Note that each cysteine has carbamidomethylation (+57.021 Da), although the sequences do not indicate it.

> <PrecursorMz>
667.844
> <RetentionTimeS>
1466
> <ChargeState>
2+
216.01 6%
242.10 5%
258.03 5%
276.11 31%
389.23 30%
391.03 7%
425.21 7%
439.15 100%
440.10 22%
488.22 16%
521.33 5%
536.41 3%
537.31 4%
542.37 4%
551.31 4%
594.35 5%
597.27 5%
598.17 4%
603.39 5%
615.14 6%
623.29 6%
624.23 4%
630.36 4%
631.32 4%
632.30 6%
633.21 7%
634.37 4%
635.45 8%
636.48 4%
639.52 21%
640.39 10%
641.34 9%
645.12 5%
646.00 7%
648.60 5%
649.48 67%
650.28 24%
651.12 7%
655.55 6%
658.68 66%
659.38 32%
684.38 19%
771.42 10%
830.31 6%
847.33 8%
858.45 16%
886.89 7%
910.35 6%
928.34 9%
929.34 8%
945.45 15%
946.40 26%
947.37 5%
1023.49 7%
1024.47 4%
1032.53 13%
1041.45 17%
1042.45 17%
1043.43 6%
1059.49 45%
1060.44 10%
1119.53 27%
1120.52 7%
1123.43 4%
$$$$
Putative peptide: TNSSSSSPVVLKE (prob. 99%)
Mods: none
Chemical formula: C55H95N15O23
Calculated monoisotopic mass: 1333.6725 Da
Explained intensity: 45%
Measured neutral mass: 1333.673 Da
Specificity: one end was not made by the enzyme
Order taken from the database: T1-N2, P8-V9, K12-E13
Labelled peaks: 276.11 [y(2) +KE], 389.23 [y(3) +L], 488.22 [y(4) +V], 684.38 [y(6) +PV], 771.42 [y(7) +S], 858.45 [y(8) +S], 945.45 [y(9) +S], 1032.53 [y(10) +S], 1119.53 [y(11) +S], 216.01 [b(2) +TN], 847.33 [b(9)], 946.40 [b(10) +V], 1059.49 [b(11) +L], 258.03 [y(2)-H2O], 633.21 [b(7)-H2O], 830.31 [b(9)-NH3], 928.34 [b(10)-H2O], 1041.45 [b(11)-H2O], 658.68 [precursor-H2O 2+], 947.37 [b(10) M+1], 1060.44 [b(11) M+1], 1120.52 [y(11) M+1]

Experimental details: The fragmentation method was CID, and the measurements were made on Orbitrap Fusion ETD. Fragment masses are of low resolution, good to about 0.5 m/z. The peptides are synthetic standards.